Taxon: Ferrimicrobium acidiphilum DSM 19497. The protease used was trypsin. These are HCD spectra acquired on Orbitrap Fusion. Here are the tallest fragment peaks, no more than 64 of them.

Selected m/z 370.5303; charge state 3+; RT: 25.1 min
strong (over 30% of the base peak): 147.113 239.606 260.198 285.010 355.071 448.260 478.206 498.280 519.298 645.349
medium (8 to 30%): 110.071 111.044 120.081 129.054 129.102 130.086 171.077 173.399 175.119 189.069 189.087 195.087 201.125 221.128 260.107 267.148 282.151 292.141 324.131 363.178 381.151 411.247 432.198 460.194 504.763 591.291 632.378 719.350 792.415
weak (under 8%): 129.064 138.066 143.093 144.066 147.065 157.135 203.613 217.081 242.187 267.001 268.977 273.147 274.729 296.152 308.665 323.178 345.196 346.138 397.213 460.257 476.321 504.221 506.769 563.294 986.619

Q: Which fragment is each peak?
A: {"y1": 147.113, "y2": 260.198, "y4": 448.260, "y5": 519.298, "y6": 632.378, "y10++": 506.769, "b3": 292.141, "b4": 363.178, "b5": 478.206, "b5++": 239.606, "b6": 591.291, "b6++": 296.152, "b8": 719.350, "y1-H2O": 129.102, "y1-NH3": 130.086, "y2-H2O": 242.187, "b5-H2O": 460.194, "a6": 563.294, "int GM": 189.069, "int GH": 195.087, "int AGM": 260.107, "int HAD": 324.131, "int GHAD": 381.151, "Imm-H": 110.071}

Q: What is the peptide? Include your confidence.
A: PGHADLAGMLK
Assignment confidence: very high

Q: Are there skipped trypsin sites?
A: No missed cleavages.

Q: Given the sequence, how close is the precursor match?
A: The error is -0.8 ppm, given a calculated m/z of 370.5306.